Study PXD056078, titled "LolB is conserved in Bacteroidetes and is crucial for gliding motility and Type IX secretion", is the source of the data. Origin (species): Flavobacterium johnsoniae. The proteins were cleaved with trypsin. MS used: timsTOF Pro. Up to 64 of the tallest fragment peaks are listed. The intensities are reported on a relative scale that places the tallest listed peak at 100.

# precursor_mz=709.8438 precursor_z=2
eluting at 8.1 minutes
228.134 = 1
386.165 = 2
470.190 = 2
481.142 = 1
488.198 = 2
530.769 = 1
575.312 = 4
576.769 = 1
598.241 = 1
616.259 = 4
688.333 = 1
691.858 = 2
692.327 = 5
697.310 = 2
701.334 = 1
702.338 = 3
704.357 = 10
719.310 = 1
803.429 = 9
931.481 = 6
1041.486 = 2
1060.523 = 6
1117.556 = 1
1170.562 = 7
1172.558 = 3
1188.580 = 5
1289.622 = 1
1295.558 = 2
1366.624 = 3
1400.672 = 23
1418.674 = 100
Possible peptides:
1) ETQEQVENEGKK, probability 99%
Modifications: none | Chemical formula: C57H95N17O25 | Calculated monoisotopic mass: 1417.6685 Da | Precursor error: +3.2 ppm | Intensity explained: 77% | Cleavages seen: 7 of 11 | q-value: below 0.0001 | Protein match: Carboxyl-terminal processing protease (SAMN05444388_101511, A0A1M5GQG6) | Location: 638-649
Fragment ions:
m/z 575.312: y5
m/z 704.357: y6
m/z 803.429: y7
m/z 931.481: y8
m/z 1060.523: y9
m/z 530.769: y9++
m/z 1188.580: y10
m/z 1289.622: y11
m/z 488.198: b4
m/z 616.259: b5
m/z 1170.562: y10-H2O
m/z 470.190: b4-H2O
m/z 598.241: b5-H2O
m/z 697.310: b6-H2O
m/z 701.334: precursor-NH3++
m/z 1418.674: precursor
m/z 386.165: internal-QEQ